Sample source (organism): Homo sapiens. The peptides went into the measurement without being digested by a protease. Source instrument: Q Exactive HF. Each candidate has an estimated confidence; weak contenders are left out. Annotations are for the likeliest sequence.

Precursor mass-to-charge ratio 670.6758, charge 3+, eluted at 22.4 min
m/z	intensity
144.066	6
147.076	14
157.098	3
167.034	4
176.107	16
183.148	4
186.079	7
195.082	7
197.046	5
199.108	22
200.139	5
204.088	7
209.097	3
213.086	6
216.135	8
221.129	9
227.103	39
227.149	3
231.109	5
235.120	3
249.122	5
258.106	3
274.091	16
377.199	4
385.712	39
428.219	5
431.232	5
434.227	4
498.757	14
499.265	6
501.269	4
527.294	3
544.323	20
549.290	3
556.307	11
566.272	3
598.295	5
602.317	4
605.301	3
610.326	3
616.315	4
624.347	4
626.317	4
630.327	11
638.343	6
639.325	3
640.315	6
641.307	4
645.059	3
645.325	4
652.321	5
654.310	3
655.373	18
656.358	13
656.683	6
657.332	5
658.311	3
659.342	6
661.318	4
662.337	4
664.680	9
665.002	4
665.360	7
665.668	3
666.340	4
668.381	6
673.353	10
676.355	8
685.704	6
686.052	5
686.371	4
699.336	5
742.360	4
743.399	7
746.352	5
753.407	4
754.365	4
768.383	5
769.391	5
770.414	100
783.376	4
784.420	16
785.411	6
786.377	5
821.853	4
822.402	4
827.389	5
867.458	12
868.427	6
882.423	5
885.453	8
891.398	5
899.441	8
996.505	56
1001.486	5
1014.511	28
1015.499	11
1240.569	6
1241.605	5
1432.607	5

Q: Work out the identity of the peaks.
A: y6 770.414, y8 996.505, y6++ 385.712, int EP 227.103, b9 1014.511, int EP-CO 199.108, y4 544.323, b6 655.373, b7 784.420, y1 147.076, y8++ 498.757, y5-NH3 656.358, b8-H2O 867.458, b5 556.307, b9 isotope 1015.499, y5 673.353, precursor-H2O+++ 664.680, y7 899.441, b8 885.453, y8++ isotope 499.265, b11 1240.569, b15++ 868.427, b7 isotope 785.411, b6-NH3 638.343, y3 431.232, y14++ 827.389, y7-NH3 882.423, y13-H2O++ 754.365, b8-H2O++ 434.227, y6-NH3 753.407, y6-NH3++ 377.199, precursor-NH3+++ 665.002, int PELRQ 624.347, y2-NH3 258.106, y10-NH3++ 605.301, y4-NH3 527.294, int PEPEL 566.272

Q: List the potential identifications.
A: KVEQAVETEPEPELRQQ (prob. 0.99)

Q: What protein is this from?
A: Apolipoprotein E (APOE, P02649), residues 19 to 35.

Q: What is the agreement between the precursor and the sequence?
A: The theoretical value, m/z 670.6761, yields a relative error of -0.5 ppm.

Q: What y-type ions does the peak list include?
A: y1, y3, y4, y5, y6, y7, y8 and y14.